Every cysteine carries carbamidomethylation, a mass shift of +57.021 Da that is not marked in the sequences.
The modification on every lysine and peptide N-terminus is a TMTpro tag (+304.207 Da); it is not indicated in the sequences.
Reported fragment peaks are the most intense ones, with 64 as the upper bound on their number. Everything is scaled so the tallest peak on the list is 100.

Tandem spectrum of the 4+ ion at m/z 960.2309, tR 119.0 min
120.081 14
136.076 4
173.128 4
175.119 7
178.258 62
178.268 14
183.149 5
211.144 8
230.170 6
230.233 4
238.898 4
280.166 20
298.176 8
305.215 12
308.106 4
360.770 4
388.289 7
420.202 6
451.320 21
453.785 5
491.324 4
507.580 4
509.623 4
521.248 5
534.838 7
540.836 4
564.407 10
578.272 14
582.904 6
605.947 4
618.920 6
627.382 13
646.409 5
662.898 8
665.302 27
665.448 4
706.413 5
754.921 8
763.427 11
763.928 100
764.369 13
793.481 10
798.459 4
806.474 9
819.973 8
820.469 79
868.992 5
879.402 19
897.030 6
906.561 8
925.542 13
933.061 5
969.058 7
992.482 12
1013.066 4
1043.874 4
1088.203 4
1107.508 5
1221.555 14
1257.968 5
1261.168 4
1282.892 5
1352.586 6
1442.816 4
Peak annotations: y1 (175.119), y3 (420.202), y4 (521.248), y5 (578.272), y6 (665.302), y7 (764.369), y8 (879.402), y9 (992.482), y10 (1107.508), y11 (1221.555), y12 (1352.586), b3(2+) (491.324), b4(2+) (534.838), b6(2+) (627.382), b7(2+) (662.898), b8(2+) (706.413), b9(2+) (763.928), b10(2+) (820.469), b11(2+) (868.992), b12(2+) (925.542), b13(2+) (969.058), b9-H2O(2+) (754.921), int LP-CO (183.149), int LP (211.144), int PLS-H2O (280.166), int PLS (298.176), int CF (308.106), F immonium (120.081), cleaved tag (305.215)
Possible identities:
1) KLMSANASDLPLSIECFMNDIDVSGTMNR (high, 99%)
Calculated mass: 3836.9066 Da | Error: -3.2 ppm | Explained intensity: 62% | Backbone bonds with an ion: 21 of 28 | Source protein: Heat shock 70 kDa protein 4 (Hspa4, Q61316) | Organism: Mus musculus | Observed mass: 3836.894 Da | Order taken from the database: K1-M3, A5-N6, I14-F17, M27-N28

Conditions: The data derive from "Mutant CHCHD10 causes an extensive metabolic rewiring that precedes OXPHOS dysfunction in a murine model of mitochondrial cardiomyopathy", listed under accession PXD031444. The sample originates from Mus musculus. The sample was digested using trypsin. MS instrument: Orbitrap Fusion Lumos | fragmentation: HCD.